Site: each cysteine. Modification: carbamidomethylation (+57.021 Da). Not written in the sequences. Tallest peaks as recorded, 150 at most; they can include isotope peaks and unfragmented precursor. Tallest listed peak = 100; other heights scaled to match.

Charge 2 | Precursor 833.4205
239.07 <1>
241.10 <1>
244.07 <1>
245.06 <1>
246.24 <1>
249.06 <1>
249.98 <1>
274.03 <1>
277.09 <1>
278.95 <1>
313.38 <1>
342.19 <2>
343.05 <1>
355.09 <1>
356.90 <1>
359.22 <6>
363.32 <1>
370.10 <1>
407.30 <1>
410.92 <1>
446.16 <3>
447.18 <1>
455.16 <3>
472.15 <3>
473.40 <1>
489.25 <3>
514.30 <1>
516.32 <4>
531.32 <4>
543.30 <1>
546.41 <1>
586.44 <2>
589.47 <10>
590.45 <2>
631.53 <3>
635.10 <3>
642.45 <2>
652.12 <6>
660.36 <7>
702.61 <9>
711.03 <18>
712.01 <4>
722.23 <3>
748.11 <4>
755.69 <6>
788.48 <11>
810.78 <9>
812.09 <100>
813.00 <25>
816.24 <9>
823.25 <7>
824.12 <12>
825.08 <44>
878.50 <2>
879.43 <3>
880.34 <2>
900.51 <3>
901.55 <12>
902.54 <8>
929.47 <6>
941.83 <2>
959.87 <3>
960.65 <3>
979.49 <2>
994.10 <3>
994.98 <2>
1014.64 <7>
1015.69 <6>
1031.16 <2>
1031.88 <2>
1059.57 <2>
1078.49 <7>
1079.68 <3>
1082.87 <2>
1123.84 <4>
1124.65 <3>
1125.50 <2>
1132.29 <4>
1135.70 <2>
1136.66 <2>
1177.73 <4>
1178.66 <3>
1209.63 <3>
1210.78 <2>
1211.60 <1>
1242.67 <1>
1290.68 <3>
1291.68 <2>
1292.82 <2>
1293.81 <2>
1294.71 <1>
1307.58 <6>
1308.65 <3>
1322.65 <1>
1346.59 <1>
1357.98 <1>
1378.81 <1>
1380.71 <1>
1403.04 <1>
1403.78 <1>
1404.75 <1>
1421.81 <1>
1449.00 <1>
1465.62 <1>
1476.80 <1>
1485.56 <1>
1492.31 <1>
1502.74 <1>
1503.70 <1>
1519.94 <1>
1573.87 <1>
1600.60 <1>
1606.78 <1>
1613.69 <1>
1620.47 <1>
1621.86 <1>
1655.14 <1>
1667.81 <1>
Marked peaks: 359.22 [y3 +LVK], 531.32 [y5 +GD], 660.36 [y6 +E], 788.48 [y7 +K], 901.55 [y8 +L], 1014.64 [y9 +I], 1177.73 [y10 +Y], 589.47 [y10++], 489.25 [b4], 652.12 [b5 +Y], 878.50 [b7 +IL], 1307.58 [b11], 342.19 [y3-NH3], 642.45 [y6-H2O], 472.15 [b4-NH3], 635.10 [b5-NH3], 1290.68 [b11-NH3], 711.03 [y12++ or b12++], 902.54 [y8 iso1], 1178.66 [y10 iso1], 1291.68 [b11-NH3 iso1], 1308.65 [b11 iso1]
Top candidate: [+43.0058]-SDQDYILKEGDLVK
Match probability: 85%
Runners-up: something else, 15%
Cleavages seen: 7 of 13; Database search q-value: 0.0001; Neutral mass: 1664.826 Da; Stretches of unproven order: S1-D4, G10-D11, L12-K14

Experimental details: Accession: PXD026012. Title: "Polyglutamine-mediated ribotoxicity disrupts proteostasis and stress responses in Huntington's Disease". The study covers Homo sapiens and Mus musculus. The sample: method: CID, ion trap MS/MS peak list (MaxQuant). The protein sample was treated with trypsin for digestion. MS2 resolution: low (0.5 m/z tolerance).